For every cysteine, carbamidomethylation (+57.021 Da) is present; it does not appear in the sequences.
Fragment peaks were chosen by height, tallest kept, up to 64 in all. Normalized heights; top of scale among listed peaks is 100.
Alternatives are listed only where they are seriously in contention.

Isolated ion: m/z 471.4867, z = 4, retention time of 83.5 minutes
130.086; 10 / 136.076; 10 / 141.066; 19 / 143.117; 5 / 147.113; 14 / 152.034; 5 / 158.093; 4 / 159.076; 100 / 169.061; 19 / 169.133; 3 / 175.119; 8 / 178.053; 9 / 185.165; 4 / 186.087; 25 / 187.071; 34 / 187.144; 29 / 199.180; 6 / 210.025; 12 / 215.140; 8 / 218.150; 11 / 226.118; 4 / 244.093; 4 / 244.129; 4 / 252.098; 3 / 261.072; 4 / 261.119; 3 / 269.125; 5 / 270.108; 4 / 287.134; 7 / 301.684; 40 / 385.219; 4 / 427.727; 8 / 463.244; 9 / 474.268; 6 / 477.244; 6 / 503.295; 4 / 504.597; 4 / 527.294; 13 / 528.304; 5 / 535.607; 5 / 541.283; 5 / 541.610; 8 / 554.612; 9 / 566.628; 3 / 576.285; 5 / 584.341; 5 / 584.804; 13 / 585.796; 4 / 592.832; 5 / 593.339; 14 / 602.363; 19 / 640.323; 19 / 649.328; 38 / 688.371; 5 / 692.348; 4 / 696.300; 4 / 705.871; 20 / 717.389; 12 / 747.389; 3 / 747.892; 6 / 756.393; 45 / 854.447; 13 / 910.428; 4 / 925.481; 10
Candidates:
1. DAGQTIEDKAHDVREAK, 99%
Formula: C77H127N25O30; Share of listed intensity explained: 73%; From protein: Oleosin 5 (At3g01570, Q9SS98); Residues whose order the peaks leave open: D1-A2, R14-E15
Identified fragments: {"y1-NH3": 130.09, "y1": 147.11, "internal GQ-CO": 158.09, "a2": 159.08, "b2-H2O": 169.06, "internal GQ": 186.09, "b2": 187.07, "internal TI-CO": 187.14, "internal TI": 215.14, "y2": 218.15, "b3": 244.09, "internal DK": 244.13, "internal GQT-H2O": 269.13, "internal GQT": 287.13, "y5++": 301.68, "internal VRE": 385.22, "y7++": 427.73, "y8++": 463.24, "y4": 503.30, "y13+++": 504.60, "y9++": 527.29, "y10++": 584.80, "y5": 602.36, "y11-H2O++": 640.32, "y11++": 649.33, "y12++": 705.87, "y6": 717.39, "y13-H2O++": 747.39, "y13++": 756.39, "y7": 854.45, "y8": 925.48}

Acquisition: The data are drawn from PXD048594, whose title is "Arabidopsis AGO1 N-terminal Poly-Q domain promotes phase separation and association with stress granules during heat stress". The specimen is from Arabidopsis thaliana. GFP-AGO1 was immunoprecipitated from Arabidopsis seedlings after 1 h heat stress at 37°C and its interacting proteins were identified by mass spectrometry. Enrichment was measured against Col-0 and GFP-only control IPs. Conditions of this sample: material: seedlings, GFP immunoprecipitate. enzyme=trypsin. MS instrument: Q Exactive Plus.